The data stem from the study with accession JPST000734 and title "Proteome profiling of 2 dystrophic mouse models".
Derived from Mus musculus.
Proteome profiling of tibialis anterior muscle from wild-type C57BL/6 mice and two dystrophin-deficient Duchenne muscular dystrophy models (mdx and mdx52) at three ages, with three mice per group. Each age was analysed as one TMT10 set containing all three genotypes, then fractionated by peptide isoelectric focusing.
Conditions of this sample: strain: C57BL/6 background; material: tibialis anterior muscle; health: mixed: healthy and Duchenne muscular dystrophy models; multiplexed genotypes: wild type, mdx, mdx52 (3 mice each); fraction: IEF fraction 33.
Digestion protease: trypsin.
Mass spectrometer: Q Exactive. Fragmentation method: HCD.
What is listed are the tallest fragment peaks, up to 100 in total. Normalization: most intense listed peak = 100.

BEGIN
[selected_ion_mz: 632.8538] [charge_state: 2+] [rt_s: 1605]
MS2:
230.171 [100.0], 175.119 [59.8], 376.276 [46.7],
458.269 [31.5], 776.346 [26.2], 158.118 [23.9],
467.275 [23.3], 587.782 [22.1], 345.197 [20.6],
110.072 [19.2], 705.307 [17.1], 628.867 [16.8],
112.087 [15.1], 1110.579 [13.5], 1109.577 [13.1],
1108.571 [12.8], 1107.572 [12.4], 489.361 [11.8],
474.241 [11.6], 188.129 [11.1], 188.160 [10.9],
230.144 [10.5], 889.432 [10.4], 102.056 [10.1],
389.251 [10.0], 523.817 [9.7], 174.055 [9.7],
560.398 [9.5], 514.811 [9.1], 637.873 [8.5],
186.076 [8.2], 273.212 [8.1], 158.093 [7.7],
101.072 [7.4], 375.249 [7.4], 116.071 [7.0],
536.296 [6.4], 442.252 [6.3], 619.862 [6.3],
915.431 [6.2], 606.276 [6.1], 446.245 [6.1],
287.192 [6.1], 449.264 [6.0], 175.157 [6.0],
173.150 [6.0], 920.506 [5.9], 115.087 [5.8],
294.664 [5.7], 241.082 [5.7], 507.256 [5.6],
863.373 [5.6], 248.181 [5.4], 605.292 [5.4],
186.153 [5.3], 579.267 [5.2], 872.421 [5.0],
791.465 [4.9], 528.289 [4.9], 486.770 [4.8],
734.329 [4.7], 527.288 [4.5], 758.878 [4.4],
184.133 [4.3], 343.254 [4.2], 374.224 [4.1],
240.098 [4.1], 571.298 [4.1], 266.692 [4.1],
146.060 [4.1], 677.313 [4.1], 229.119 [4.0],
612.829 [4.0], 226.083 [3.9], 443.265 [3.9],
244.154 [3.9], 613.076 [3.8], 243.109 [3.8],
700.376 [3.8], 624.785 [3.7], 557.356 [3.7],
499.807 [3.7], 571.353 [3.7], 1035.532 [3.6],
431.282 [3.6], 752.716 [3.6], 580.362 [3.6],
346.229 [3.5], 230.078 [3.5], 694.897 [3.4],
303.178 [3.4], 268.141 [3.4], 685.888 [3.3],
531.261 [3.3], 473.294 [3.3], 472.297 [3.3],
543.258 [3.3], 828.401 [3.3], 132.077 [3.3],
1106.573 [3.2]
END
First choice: (+229.16)-N(+0.98)EC(+57.02)AAIK(+229.16) - 0.95
Mods: a TMT 6/10/11-plex tag on the N-terminus, deamidation on N1, carbamidomethylation on C3 and a TMT 6/10/11-plex tag on K7; Calculated mass: 1263.6899 Da; Error: +2.5 ppm; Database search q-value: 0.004; Protein match: Histone-lysine N-methyltransferase Smyd1 (Smyd1, P97443); Species: Mus musculus; Neutral mass: 1263.693 Da
Matched peaks: imm(E) at 102.056; tag ion at 230.171; b1 at 345.197; y1 at 376.276; a2 at 446.245; b2 at 474.241; y2 at 489.361; y3 at 560.398; a3 at 606.276; a4 at 677.313; b4 at 705.307; b5 at 776.346; y5 at 791.465; b6 at 889.432; y6 at 920.506